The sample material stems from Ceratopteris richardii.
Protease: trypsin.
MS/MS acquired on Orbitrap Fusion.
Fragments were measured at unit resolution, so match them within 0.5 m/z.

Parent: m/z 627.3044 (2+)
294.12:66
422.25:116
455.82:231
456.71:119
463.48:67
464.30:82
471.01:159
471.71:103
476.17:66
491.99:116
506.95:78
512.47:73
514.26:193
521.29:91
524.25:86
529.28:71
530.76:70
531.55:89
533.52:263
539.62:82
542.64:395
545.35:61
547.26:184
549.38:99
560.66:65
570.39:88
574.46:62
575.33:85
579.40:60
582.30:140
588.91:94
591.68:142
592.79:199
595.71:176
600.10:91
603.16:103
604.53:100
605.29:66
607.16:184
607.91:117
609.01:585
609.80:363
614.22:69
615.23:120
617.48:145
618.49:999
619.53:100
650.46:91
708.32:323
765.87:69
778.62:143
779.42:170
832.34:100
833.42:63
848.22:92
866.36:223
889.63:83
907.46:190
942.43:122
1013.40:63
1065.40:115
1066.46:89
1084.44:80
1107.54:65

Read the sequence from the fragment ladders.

Taking the precursor at m/z 627.3044 with its charge of 2+, we get a neutral mass of 1252.594 Da.

y series, read from the C-terminus, starting from water plus a proton (19.018):
y2 294.12: +275.10 = a mass that would fit C(+57.02) + D, or F + K/Q, or K/Q + M(+15.99)
y3 422.25: +128.13 = K/Q
y4 521.29: +99.04 = V
y5 650.46: +129.17 = E
y6 778.62: +128.16 = K/Q
y7 907.46: +128.84 = E
y9 1065.40: +157.94 = a mass that would fit A + S, or G + T
Final y -> MH+: 188.20 = a mass that would fit G + M, or S + T

From a start of one proton (1.007), the b ions read from the N-terminal end:
b? 476.17: +475.16 = a gap of unknown composition
b? 832.34: +356.17 = a gap of unknown composition
b? 1107.54: +275.20 = a mass that would fit C(+57.02) + D, or F + K/Q, or K/Q + M(+15.99)
From the last b ion up to MH+ less water: 128.05 = K/Q

Between the cleavages of b 1107.54 and y 294.12, by the precursor mass: 147.05 = F

From these steps alone: <gap 188.20><gap 157.94>E(K/Q)EV(K/Q)F(K/Q).

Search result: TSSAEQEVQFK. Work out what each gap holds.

TS accounts for the 188.20 gap (calc. 188.080).
SA accounts for the 157.94 gap (calc. 158.069).
The whole peptide comes to 1252.594 Da, against 1252.594 measured.

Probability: 99%
Interpreted peaks: y2+ 294.12, y3+ 422.25, y4+ 521.29, y5+ 650.46, y6+ 778.62, y7+ 907.46, y9+ 1065.40, y9++ 533.52, b5+ 476.17, b8+ 832.34, b10+ 1107.54, b9-H2O+ 942.43, prec-H2O++ 618.49, b8+ iso1 833.42, y9+ iso1 1066.46